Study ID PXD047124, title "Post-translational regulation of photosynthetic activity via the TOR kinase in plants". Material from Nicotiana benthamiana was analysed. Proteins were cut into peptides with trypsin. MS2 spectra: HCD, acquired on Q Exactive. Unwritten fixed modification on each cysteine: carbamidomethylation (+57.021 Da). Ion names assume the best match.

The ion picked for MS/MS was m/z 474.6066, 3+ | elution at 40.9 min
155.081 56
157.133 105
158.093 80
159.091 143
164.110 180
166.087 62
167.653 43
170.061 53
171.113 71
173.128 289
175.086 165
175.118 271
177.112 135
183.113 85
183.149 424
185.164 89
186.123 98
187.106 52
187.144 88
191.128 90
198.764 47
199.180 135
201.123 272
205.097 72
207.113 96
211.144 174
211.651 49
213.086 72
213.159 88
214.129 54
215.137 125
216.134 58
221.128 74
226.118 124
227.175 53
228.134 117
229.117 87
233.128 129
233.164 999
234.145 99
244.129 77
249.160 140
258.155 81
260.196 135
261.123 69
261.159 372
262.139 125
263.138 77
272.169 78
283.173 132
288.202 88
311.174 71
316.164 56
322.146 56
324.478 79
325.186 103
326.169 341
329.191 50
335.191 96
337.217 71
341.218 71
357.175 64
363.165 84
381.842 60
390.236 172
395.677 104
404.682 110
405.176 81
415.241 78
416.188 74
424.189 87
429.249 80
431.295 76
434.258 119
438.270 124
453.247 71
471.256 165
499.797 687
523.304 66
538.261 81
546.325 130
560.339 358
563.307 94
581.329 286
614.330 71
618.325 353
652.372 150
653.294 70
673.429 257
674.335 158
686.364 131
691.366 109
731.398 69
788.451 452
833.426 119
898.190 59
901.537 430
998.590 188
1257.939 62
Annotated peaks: [(187.11, "y3-NH3²⁺"), (233.16, "a2"), (244.13, "y2-H2O"), (261.16, "b2"), (262.14, "y2"), (326.17, "int PLD"), (337.22, "y6²⁺"), (390.24, "y3"), (499.80, "y9²⁺"), (560.34, "y5"), (581.33, "y10²⁺"), (673.43, "y6"), (788.45, "y7"), (901.54, "y8"), (998.59, "y9")]
Best candidate: FLYPLDIGIKDK
Est. probability: 99%
Monoisotopic mass: 1420.7966 Da
Mass error: +1.0 ppm
Bonds covered: 8 of 11
Neutral mass: 1420.798 Da
Order not fixed by the main ion series: F1-L2, G8-I9, D11-K12